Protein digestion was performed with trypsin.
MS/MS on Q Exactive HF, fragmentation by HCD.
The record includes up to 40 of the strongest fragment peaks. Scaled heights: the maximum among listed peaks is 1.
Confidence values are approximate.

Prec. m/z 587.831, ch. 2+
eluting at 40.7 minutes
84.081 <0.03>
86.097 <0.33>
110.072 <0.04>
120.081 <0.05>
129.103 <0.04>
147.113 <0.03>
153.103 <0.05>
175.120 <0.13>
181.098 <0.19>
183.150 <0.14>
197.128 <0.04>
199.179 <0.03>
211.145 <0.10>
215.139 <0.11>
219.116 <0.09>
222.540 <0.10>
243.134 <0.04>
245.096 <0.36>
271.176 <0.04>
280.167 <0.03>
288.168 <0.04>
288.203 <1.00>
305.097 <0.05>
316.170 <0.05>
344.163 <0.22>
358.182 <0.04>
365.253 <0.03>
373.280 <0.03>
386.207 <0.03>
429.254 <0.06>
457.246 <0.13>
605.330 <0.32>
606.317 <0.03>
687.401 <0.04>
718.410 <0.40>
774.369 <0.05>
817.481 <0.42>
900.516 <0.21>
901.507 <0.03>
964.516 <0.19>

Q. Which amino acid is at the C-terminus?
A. Arginine (R)

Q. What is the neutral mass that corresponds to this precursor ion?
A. The neutral mass is 1173.647 Da, from (m/z − 1.00728) × 2.

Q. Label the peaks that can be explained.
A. 175.120 -> y1 +R, 288.203 -> y2 +L, 605.330 -> y5 +TTD, 718.410 -> y6 +I, 817.481 -> y7 +V, 964.516 -> y8 +M[Oxidation], 211.145 -> b2 +LP, 358.182 -> b3 +M[Oxidation], 457.246 -> b4 +V, 271.176 -> y2-NH3, 386.207 -> y3-NH3, 900.516 -> y8-CH4SO, 183.150 -> a2, 429.254 -> a4, 197.128 -> internal IT-H2O, 215.139 -> internal IT, 245.096 -> internal PM[Oxidation], 344.163 -> internal PM[Oxidation]V, 86.097 -> L/I immonium

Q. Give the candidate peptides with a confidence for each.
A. LPM[Oxidation]VITTDLR (confidence 99%)